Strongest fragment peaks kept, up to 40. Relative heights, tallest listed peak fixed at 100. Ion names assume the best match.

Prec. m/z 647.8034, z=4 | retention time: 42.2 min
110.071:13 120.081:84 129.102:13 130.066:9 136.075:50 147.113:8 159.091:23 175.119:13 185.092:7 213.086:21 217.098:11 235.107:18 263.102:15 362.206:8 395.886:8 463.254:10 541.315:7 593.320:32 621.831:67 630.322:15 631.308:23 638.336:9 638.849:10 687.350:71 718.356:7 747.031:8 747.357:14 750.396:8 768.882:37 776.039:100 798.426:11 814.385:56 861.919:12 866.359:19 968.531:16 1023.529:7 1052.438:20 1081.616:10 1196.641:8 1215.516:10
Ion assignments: 120.08 is immonium F, 136.08 is immonium Y, 159.09 is immonium W, 175.12 is y1, 235.11 is a2, 263.10 is b2, 395.89 is y10+++, 593.32 is y10++, 621.83 is y11++, 687.35 is y12++, 747.03 is y19+++, 768.88 is y13++, 776.04 is y20+++, 814.39 is y21+++, 861.92 is y14++, 866.36 is b8, 1052.44 is b9, 1215.52 is b10
Assignment: FDSSDRSAWYMGPVTRQEAQTR
Reliability: good, 90%
Elemental formula: C110H166N34O37S; Theoretical neutral mass: 2587.1874 Da; Error: -1.1 ppm; Explained intensity: 72%; Source protein: Crk-like protein (Crkl, P47941); Protein's organism: Mus musculus; Neutral mass: 2587.184 Da; Order not shown by the fragments: S4-A8, P13-T21

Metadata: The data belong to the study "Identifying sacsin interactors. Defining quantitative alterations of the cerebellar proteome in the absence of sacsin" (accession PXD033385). Organisms in this study: Homo sapiens and Mus musculus. Conditions of this sample: strain: C57BL/6; material: cerebellum; genotype: wild type; extract: whole tissue lysate (8 M urea); method: Orbitrap Exploris 480. Peptides were produced with trypsin as the protease. Peptides were fragmented with HCD.